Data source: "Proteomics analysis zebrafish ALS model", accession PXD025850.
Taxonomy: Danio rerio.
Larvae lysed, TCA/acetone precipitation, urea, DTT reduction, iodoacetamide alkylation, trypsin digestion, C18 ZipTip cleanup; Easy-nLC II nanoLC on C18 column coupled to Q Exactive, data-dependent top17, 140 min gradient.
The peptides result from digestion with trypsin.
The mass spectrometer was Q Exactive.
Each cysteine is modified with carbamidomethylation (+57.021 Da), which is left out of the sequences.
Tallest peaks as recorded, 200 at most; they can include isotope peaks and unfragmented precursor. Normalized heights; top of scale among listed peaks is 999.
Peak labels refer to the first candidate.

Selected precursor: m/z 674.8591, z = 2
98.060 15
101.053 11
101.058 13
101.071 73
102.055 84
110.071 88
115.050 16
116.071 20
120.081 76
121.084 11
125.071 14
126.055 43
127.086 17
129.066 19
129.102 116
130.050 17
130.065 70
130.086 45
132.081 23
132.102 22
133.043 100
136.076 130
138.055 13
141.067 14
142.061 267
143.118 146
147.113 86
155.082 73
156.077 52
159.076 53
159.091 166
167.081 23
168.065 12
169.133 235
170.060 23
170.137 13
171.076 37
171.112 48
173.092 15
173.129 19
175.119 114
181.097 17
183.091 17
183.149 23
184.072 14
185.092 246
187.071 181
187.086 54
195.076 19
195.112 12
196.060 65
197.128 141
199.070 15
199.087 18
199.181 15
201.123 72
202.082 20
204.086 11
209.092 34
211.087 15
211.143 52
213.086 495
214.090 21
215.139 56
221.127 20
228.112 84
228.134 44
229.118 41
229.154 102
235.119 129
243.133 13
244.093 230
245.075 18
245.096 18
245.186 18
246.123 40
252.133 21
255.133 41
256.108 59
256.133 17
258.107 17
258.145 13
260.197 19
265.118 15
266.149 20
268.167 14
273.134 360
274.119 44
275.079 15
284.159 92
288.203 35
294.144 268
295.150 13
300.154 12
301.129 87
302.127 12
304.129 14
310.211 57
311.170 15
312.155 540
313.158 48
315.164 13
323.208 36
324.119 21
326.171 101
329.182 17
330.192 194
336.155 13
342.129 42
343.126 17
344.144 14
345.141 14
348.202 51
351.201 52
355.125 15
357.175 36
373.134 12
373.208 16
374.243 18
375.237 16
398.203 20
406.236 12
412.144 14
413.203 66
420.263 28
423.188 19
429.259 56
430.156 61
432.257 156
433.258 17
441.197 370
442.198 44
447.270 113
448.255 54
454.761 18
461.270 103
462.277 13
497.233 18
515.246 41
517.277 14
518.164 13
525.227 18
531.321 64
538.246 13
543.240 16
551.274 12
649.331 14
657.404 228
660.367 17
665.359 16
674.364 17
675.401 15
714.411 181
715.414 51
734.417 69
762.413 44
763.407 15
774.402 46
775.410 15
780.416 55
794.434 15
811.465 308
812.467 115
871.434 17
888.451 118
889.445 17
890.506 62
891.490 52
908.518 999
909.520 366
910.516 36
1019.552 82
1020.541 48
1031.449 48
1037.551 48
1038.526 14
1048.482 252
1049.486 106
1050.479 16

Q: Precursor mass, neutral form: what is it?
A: That works out to 1347.704 Da: (m/z − 1.00728) × 2.

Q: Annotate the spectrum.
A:
mz,ion
102.055,imm E
127.086,PG-CO internal
129.102,y1-H2O
130.086,y1-NH3
147.113,y1
155.082,PG internal
169.133,PV-CO internal
170.137,PV-CO internal 13C
184.072,SN-H2O internal
185.092,a2
195.076,b2-H2O
195.112,PP internal
197.128,PV internal
201.123,VE-CO internal
202.082,SN internal
213.086,b2
214.090,b2 13C
228.134,NL internal
229.118,VE internal
252.133,PPG internal
260.197,y2
284.159,a3
294.144,b3-H2O
295.150,b3-H2O 13C
312.155,b3
313.158,b3 13C
315.164,SNL internal
326.171,PVE internal
351.201,PGPV internal
374.243,y3
398.203,PVSN internal
406.236,y8++
413.203,a4
423.188,b4-H2O
441.197,b4
442.198,b4 13C
448.255,PPGPV internal
454.761,y9++
461.270,y4
462.277,y4 13C
538.246,b5
714.411,y7
715.414,y7 13C
794.434,y8-NH3
811.465,y8
812.467,y8 13C
888.451,b9
890.506,y9-H2O
891.490,y9-NH3
908.518,y9
909.520,y9 13C
910.516,y9 13C2
1019.552,y10-H2O
1020.541,y10-NH3
1037.551,y10

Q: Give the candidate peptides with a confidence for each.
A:
#1 DPVEPPGPVSNLK (secure, 99%)